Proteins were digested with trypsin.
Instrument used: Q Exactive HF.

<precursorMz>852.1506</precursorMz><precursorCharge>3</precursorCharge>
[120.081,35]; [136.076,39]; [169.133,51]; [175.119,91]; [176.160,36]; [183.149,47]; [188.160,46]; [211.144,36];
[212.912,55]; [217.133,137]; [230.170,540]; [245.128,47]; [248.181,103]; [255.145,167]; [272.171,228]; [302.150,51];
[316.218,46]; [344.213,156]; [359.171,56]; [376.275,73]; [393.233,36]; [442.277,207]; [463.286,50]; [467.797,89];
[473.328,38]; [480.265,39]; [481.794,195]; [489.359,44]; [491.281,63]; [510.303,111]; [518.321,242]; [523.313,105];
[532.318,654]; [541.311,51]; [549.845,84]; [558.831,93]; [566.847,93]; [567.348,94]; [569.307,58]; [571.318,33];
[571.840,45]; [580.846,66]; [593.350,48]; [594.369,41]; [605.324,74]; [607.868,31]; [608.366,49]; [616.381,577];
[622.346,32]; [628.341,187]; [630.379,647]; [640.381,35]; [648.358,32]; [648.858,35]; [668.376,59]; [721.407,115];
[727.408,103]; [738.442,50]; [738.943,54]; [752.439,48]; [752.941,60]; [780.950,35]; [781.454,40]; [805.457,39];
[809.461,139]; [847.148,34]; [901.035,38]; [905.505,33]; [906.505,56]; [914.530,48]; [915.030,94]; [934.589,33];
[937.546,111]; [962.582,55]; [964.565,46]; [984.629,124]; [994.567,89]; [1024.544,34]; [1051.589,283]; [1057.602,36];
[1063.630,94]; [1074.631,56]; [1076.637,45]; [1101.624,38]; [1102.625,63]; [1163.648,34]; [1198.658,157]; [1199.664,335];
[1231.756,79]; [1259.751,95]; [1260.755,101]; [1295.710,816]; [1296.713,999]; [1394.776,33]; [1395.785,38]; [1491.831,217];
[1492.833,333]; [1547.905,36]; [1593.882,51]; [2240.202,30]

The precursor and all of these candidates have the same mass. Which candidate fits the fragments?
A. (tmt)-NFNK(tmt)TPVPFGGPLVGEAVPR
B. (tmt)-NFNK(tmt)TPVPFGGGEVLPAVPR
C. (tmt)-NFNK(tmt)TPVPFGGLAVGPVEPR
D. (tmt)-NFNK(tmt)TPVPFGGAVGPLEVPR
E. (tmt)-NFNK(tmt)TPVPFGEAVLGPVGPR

A, which is (tmt)-NFNK(tmt)TPVPFGGPLVGEAVPR.

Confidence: confident, 99%
What each peak is: 175.119 = y1, 272.171 = y2, 442.277 = y4, 571.318 = y5, 628.341 = y6, 727.408 = y7, 937.546 = y9, 994.567 = y10, 1051.589 = y11, 1198.658 = y12, 1295.710 = y13, 648.358 = y13++, 1394.776 = y14, 1491.831 = y15, 344.213 = b1, 491.281 = b2, 605.324 = b3, 962.582 = b4, 481.794 = b4++, 1063.630 = b5, 532.318 = b5++, 580.846 = b6++, 1259.751 = b7, 630.379 = b7++, 752.439 = b9++, 780.950 = b10++, 809.461 = b11++, 914.530 = b13++, 255.145 = y2-NH3, 523.313 = b5-H2O++, 571.840 = b6-H2O++, 316.218 = a1, 463.286 = a2, 934.589 = a4, 1231.756 = a7, 183.149 = int(PL-CO), 211.144 = int(PL), 217.133 = int(PF-CO), 245.128 = int(PF), 302.150 = int(PFG), 359.171 = int(PFGG), 569.307 = int(PFGGPL), 120.081 = Imm-F, 230.170 = intact tag, 648.858 = y13++ isotope, 752.941 = b9++ isotope, 781.454 = b10++ isotope, 915.030 = b13++ isotope, 1260.755 = b7 isotope, 1296.713 = y13 isotope, 1395.785 = y14 isotope, 1492.833 = y15 isotope